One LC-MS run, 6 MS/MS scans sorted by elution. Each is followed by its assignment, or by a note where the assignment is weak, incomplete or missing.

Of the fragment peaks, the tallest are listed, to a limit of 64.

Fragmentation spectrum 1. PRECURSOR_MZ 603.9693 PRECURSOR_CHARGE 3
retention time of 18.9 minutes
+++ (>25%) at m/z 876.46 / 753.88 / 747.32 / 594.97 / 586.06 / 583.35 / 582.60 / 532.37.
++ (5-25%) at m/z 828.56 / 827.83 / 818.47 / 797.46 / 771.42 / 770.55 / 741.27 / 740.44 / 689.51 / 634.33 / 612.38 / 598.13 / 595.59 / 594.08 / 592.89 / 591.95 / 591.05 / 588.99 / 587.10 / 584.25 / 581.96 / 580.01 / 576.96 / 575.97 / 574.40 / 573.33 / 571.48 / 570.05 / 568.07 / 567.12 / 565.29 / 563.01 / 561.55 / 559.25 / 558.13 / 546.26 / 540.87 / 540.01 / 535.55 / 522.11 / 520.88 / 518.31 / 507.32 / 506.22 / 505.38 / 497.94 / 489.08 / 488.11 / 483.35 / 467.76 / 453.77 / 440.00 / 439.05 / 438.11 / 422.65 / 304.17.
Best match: (tmt)-AVT(-h2o)EQGHELSNEER
Est. probability: 0.80
Not ruled out: (tmt)-AVTE(-h2o)QGHELSNEER, 0.05
The fragments leave the site open.
Protein's organism: Homo sapiens
Peak assignments (top candidate):
304.17	y2+
439.05	y7++
467.76	b7++
483.35	b3+
507.32	y8++
532.37	b8++
580.01	b9-H2O++
588.99	b9++
598.13	precursor-H2O+++
612.38	b4+
634.33	y5+
689.51	b11++
740.44	b5+
741.27	b5+ 13C
747.32	y6+
753.88	b12++
797.46	b6+
818.47	b13++
876.46	y7+

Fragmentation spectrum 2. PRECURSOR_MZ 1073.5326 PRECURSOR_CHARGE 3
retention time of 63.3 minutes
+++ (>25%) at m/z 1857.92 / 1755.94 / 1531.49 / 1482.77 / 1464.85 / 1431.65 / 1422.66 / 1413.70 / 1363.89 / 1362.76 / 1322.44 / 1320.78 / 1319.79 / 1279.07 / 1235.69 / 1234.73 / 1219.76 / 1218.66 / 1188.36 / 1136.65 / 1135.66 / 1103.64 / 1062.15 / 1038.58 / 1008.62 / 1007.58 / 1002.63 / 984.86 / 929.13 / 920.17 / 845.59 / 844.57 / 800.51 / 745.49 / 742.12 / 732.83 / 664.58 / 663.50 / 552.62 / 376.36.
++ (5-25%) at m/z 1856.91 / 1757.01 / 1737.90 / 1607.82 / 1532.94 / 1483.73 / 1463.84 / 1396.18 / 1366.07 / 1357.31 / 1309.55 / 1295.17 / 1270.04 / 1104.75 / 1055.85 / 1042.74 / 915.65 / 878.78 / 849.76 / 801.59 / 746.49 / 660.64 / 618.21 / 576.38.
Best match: (tmt)-QATTNVYQVQTGSEYTDTSN(deam)HSSLK(tmt)
Est. probability: 0.98
Protein's organism: Homo sapiens
Peak assignments:
376.36	y1+
552.62	y8++
576.38	y3+
660.64	y10++
663.50	y4+
664.58	y4+ 13C
742.12	y11++
745.49	b5+
746.49	b5+ 13C
800.51	y5+
801.59	y5+ 13C
844.57	b6+
845.59	b6+ 13C
849.76	y13++
878.78	y14++
915.65	y6+
929.13	y15++
1002.63	y7+
1007.58	b7+
1008.62	b7+ 13C
1042.74	y17++
1103.64	y8+
1104.75	y8+ 13C
1135.66	b8+
1136.65	b8+ 13C
1188.36	y19++
1218.66	y9+
1219.76	y9+ 13C
1234.73	b9+
1235.69	b9+ 13C
1279.07	b21++
1319.79	y10+
1322.44	b22++
1362.76	b10+
1363.89	b10+ 13C
1366.07	b23++
1431.65	y24++
1463.84	b11+
1464.85	y11-H2O+
1482.77	y11+
1483.73	y11+ 13C
1607.82	b13+
1737.90	y14-H2O+
1755.94	y14+
1757.01	y14+ 13C
1856.91	y15+

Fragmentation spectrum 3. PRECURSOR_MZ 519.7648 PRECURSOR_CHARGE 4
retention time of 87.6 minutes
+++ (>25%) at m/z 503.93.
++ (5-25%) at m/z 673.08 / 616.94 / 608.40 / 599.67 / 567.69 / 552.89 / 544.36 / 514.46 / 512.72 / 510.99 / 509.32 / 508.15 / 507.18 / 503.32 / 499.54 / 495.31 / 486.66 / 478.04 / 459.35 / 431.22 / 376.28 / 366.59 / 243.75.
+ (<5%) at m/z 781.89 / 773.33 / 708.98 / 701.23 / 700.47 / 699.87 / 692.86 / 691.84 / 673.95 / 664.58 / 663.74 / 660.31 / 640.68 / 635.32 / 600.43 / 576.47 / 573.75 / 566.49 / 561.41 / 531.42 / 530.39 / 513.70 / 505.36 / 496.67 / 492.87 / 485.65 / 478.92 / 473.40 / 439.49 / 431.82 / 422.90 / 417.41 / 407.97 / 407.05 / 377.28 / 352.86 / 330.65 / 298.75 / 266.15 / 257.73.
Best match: (tmt)-FHW(diox)EQDQIAHM(ox)K(tmt)
Est. probability: 0.80
Peak assignments:
366.59	b3++ or y4++
376.28	y1+
431.22	b4++
514.46	b2+
616.94	b7++
660.31	y3+
673.08	y9++

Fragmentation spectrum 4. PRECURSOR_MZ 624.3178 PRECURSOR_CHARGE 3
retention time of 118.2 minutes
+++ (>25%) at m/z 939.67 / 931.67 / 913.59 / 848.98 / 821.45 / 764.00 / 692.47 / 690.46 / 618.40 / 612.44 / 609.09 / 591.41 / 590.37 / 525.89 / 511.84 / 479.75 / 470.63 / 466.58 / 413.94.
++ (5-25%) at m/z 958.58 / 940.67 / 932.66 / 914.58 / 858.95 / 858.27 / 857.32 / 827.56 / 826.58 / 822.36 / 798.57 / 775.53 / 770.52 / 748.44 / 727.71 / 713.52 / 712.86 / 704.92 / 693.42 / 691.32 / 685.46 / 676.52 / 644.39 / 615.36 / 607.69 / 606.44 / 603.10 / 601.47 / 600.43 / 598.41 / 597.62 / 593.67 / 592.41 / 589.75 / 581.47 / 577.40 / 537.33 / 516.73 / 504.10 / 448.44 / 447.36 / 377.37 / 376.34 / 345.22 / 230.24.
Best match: (tmt)-MGPLGLDHMAS(fo)SIER
Est. probability: 0.60
Not ruled out: (tmt)-MGPLGLDHMASS(fo)IER, 0.25
The fragments leave the site open.
Protein's organism: Homo sapiens
Peak assignments (top candidate):
448.44	b7-H2O++
479.75	y8++
525.89	b8++
537.33	y9++
593.67	y10++
600.43	a4+
618.40	precursor-H2O+++
685.46	b5+
690.46	y6+
691.32	y6+ 13C
727.71	y13++
770.52	a6+
775.53	b13-H2O++
798.57	b6+
821.45	y7+
822.36	y7+ 13C
848.98	b14++
913.59	b7+
914.58	b7+ 13C
958.58	y8+

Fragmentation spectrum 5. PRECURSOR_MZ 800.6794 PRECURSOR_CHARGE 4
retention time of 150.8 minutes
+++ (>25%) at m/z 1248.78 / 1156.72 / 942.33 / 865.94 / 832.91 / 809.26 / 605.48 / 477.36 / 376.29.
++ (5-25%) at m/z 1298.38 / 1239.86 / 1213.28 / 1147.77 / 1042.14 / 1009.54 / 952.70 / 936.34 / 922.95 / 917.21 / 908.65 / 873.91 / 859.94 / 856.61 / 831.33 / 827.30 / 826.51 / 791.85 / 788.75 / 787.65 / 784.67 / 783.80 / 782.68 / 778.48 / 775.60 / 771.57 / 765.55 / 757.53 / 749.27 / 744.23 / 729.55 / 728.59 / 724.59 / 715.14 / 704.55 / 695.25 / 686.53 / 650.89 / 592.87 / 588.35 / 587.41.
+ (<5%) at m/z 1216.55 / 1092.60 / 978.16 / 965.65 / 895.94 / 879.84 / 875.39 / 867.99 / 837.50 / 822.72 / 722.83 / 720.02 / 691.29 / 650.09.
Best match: TSVQFQNFSPTVVHPGDLQTQLAVQTK(tmt)
Est. probability: 0.99
Protein's organism: Homo sapiens
Peak assignments:
376.29	y1+
477.36	y2+
587.41	y3-H2O+
588.35	y3-H2O+ 13C
605.48	y3+
686.53	y4-H2O+
691.29	b6+
704.55	y4+
757.53	y5-H2O+
775.60	y5+
952.70	b8+
978.16	b18++
1042.14	b19++
1092.60	b20++
1156.72	b21++
1213.28	b22++
1248.78	b23++
1298.38	b24++

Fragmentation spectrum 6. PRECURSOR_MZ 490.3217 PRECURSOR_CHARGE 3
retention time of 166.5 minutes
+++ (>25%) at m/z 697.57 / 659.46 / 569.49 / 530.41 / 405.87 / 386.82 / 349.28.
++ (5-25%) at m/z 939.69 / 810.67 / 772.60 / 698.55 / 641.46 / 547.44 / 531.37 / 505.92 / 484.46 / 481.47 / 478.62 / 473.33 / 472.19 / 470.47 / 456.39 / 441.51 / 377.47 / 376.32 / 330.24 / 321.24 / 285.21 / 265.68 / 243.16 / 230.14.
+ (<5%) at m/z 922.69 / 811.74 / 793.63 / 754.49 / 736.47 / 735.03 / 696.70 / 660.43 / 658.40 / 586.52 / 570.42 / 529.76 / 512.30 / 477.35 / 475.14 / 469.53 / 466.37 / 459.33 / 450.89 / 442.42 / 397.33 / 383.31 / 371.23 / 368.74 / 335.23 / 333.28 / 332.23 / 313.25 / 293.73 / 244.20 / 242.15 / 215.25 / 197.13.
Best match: (tmt)-LLLQLEAT(-h2o)K(tmt)
Est. probability: 0.90
Protein's organism: Homo sapiens
Peak assignments:
265.68	y3++
321.24	y4-H2O++
330.24	y4++
349.28	b4++
376.32	y1+
386.82	y5++
405.87	b5++
450.89	y6++
456.39	b2+
459.33	y2+
470.47	b6++
484.46	precursor-H2O+++
505.92	b7++
530.41	y3+
531.37	y3+ 13C
547.44	b8++
569.49	b3+
570.42	b3+ 13C
641.46	y4-H2O+
659.46	y4+
660.43	y4+ 13C
697.57	b4+
698.55	b4+ 13C
772.60	y5+
810.67	b5+
811.74	b5+ 13C
939.69	b6+

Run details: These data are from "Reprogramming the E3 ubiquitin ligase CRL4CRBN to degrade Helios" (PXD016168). Sample source (organism): Homo sapiens. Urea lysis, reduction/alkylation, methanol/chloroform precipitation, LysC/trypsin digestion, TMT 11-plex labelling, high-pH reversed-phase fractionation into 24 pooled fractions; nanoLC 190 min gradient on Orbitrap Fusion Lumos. Sample conditions: run type: fraction series; strain: Jurkat; material: cells; health: T-cell acute lymphoblastic leukemia cell line; time: 4 hours; tmt channels: vehicle (DMSO) x3, ALV1 1 µM, ALV2 1 µM; fraction: 17. Peptides were produced with trypsin as the protease. MS instrument: Orbitrap Fusion Lumos | fragmentation: CID. Fragment m/z values are accurate only to about 0.5.